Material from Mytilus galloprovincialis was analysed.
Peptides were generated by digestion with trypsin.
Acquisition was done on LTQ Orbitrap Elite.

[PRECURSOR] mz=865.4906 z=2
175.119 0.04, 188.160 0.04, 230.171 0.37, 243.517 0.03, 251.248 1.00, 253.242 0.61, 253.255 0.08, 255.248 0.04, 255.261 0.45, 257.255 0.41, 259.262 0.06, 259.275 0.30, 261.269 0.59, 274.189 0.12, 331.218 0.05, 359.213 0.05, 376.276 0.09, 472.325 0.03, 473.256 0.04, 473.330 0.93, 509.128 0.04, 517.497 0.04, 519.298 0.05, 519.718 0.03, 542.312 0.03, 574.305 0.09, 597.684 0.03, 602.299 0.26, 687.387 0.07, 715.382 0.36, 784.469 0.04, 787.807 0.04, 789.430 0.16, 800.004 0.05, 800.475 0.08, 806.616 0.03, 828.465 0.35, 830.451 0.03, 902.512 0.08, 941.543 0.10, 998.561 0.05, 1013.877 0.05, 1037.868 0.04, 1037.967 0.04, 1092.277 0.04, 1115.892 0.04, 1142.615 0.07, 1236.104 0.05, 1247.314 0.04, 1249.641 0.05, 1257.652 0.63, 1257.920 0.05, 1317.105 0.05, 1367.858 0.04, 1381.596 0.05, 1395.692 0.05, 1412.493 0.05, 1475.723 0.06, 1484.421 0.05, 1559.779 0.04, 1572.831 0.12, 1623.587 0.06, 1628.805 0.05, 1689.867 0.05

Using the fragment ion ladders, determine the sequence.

With a charge of 2+, the precursor at m/z 865.4906 amounts to 1728.967 Da as a neutral molecule.

Series: y; read from: C-terminus; start: water plus a proton (19.018):
y1 376.276: +357.258 = K(+229.16)
y2 473.330: +97.054 = P
y? 789.430: +316.100 = a gap, not read here
y? 902.512: +113.082 = L/I
The gap from the last y ion to the whole peptide (MH+) is 827.46, which corresponds to a gap, not read here

We read the b series from the N-terminus, starting from a proton (1.007):
b1 359.213: +358.206 = E with the terminal +229.16
b? 473.256: +114.043 = a gap consistent with N, or G + G
b? 602.299: +129.043 = E
b? 715.382: +113.083 = L/I
b? 828.465: +113.083 = L/I
b? 941.543: +113.078 = L/I
b? 998.561: +57.018 = G
b? 1142.615: +144.054 = a gap that could be G + S
b? 1257.652: +115.037 = D
From: last b ion; to: whole peptide (MH+ - H2O); difference: 454.31 = a gap that could be K(+229.16) + P

The steps fix [+229.1629]-E[gap 114.043]ELLLG[gap 144.054]DPK[+229.1629], where a mass stands for residues that they leave open. Read L as L or I.

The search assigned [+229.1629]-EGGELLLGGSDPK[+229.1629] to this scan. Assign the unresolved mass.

114.043 = GG (calculated 114.043)
144.054 = GS (calculated 144.053)
Calculated mass 1728.966 Da; observed 1728.967 Da.

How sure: 99%
Assignments:
230.17,intact tag
331.22,a1
359.21,b1
376.28,y1
473.26,b3
473.33,y2
574.31,a4
602.30,b4
687.39,a5
715.38,b5
789.43,y6
800.48,a6
828.47,b6
902.51,y7
941.54,b7
998.56,b8
1142.62,b10
1257.65,b11